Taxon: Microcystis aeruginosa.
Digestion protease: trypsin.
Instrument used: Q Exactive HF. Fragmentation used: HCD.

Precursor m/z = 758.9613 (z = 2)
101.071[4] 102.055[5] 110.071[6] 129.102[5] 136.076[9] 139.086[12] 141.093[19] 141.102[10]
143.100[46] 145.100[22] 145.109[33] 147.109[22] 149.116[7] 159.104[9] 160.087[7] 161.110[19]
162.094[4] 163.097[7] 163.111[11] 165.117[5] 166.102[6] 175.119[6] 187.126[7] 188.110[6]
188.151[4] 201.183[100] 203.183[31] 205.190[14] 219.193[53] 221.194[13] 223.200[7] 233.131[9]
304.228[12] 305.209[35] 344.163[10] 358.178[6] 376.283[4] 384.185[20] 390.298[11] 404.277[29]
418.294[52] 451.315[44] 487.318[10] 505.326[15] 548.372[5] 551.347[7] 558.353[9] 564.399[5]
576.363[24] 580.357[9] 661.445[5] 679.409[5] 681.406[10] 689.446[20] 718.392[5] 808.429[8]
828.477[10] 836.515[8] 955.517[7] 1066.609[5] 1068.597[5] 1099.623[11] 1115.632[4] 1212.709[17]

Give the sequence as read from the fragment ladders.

The precursor appears at m/z 758.9613 with charge 2+; its neutral mass is 1515.908 Da.

The y series is read from the C-terminus and starts from water plus a proton (19.018):
y1 451.315: +432.297 = K(+304.21)
y2 580.357: +129.042 = E
y3 681.406: +101.049 = T
y4 828.477: +147.071 = F
y? 1099.623: +271.146 = a gap that could be D + R
From the last y ion to the intact peptide (MH+): 417.29 = L/I with the terminal +304.21

Series: b; read from: N-terminus; start: a proton (1.007):
b1 418.294: +417.287 = L/I with the terminal +304.21
b2 505.326: +87.032 = S
b3 576.363: +71.037 = A
b4 689.446: +113.083 = L/I
b5 836.515: +147.069 = F
b7 1066.609: +230.094 = a gap that could be E + T, or M + V
From: last b ion; to: whole peptide (MH+ - H2O); difference: 432.30 = K(+304.21)

The peptide in the match is [+304.2054]-LSALFTEK[+304.2054], at 1515.912 Da by calculation. The ladders do not distinguish L from I.

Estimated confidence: very strong, 99%
Annotated peaks: 451.315 y1, 580.357 y2, 681.406 y3, 828.477 y4, 1099.623 y7, 418.294 b1, 505.326 b2, 576.363 b3, 689.446 b4, 836.515 b5, 1066.609 b7, 487.318 b2-H2O, 558.353 b3-H2O, 390.298 a1, 548.372 a3, 102.055 imm. E, 305.209 intact tag